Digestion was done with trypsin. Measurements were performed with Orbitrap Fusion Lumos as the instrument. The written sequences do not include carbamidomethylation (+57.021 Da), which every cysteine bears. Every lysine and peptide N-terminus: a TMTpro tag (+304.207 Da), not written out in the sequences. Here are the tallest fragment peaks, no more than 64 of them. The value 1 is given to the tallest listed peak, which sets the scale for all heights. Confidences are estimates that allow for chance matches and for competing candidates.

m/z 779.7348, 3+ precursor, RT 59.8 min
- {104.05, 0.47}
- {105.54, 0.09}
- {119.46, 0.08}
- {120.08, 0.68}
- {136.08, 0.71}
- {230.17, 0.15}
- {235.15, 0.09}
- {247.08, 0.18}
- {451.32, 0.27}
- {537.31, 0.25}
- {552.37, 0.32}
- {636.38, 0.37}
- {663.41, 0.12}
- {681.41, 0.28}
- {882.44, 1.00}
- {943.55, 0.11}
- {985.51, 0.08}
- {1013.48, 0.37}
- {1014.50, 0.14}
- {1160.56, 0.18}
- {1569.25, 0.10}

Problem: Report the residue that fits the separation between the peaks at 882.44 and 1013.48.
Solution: The difference is 131.04, which corresponds to methionine (M), residue mass 131.04.

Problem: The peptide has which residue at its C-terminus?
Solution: K, that is, lysine.

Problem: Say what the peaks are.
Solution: y1 +K at 451.32, y2 +T at 552.37, y3 +E at 681.41, y5 +YV at 943.55, b2 +TM at 537.31, b3 +V at 636.38, b5 +MD at 882.44, b6 +M at 1013.48, b7 +F at 1160.56, y3-H2O at 663.41, int(MD) at 247.08, imm. M at 104.05, imm. F at 120.08, imm. Y at 136.08

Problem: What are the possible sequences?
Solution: TMVMDMFYAYVETK
Assignment confidence: 99%

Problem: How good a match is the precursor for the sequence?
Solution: Compared with the calculated m/z (779.7323), the error amounts to +3.2 ppm.

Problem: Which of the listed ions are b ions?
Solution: b2, b3, b5, b6 and b7.

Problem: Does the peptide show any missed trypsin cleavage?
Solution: Zero missed sites.